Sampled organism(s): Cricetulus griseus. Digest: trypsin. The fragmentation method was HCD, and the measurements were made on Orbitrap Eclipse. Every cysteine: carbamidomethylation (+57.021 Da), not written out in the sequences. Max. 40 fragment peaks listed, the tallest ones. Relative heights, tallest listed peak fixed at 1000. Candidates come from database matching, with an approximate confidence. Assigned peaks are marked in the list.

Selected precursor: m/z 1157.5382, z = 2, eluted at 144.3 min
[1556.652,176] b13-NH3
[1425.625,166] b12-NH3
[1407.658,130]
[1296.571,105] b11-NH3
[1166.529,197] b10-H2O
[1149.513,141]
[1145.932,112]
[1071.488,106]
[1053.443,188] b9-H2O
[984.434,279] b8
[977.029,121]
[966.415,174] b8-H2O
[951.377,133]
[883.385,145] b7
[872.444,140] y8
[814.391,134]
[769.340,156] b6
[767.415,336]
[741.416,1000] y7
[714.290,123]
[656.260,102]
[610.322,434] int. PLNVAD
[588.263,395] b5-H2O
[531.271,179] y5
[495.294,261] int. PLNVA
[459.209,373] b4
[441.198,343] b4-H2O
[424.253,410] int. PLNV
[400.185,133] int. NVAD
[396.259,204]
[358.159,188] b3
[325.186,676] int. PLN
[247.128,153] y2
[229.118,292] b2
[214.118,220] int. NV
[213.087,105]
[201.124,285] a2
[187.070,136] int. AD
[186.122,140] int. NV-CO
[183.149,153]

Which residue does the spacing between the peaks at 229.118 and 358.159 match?
Taking the difference yields 129.041, in agreement with glutamate (E), residue mass 129.043.

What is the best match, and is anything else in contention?
DIETFYNTSIEEMPLNVADL
Confidence in the match: 0.99

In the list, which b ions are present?
b2, b3, b4, b6, b7 and b8.

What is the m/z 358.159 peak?
The ion b3 accounts for m/z 358.159: the first 3 residues (DIE), charge 1+.